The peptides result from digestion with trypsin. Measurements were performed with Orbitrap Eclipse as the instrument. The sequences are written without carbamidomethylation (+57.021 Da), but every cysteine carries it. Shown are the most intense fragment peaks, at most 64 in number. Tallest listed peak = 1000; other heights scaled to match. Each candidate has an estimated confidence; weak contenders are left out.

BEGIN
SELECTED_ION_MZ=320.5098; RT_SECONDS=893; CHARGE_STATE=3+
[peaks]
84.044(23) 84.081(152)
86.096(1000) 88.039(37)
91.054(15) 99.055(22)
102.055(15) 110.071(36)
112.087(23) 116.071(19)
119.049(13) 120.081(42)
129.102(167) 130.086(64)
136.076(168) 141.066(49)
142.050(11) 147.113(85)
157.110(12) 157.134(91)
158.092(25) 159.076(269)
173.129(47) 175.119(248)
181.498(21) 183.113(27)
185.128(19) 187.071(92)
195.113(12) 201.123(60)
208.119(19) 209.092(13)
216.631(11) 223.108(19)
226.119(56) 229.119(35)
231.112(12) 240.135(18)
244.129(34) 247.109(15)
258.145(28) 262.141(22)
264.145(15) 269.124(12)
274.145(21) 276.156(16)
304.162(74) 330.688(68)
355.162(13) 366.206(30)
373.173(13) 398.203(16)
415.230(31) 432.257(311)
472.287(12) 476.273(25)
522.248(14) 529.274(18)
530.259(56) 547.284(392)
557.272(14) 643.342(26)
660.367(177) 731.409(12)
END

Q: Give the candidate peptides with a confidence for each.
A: IDALDKER
P(correct): 0.99

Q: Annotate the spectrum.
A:
86.10 → Imm-L/I
547.28 → y4
432.26 → y3
159.08 → internal-DA-CO
175.12 → y1
660.37 → y5
84.08 → Imm-K-NH3
187.07 → internal-DA
157.13 → internal-AL-CO
304.16 → y2
330.69 → y5++
201.12 → a2
530.26 → y4-NH3
88.04 → Imm-D
229.12 → b2
244.13 → internal-DK
415.23 → y3-NH3
366.21 → y6++
258.15 → internal-KE
643.34 → y5-NH3
158.09 → y1-NH3
84.04 → Imm-E-H2O
112.09 → Imm-R-NH3
274.15 → y4++
185.13 → internal-AL
208.12 → y3-NH3++
529.27 → y4-H2O
240.14 → internal-KE-H2O
102.06 → Imm-E
373.17 → internal-DKE
355.16 → internal-DKE-H2O
731.41 → y6
157.11 → y1-H2O
216.63 → y3++

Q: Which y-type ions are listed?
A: y1, y2, y3, y4, y5 and y6.

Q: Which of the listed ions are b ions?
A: b2.

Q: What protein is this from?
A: Transmembrane protein (TGME49_241240, S8GFM4), residues 166 to 173.

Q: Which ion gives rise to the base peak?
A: m/z 86.096 is identified as Imm-L/I, representing the immonium ion of leucine or isoleucine.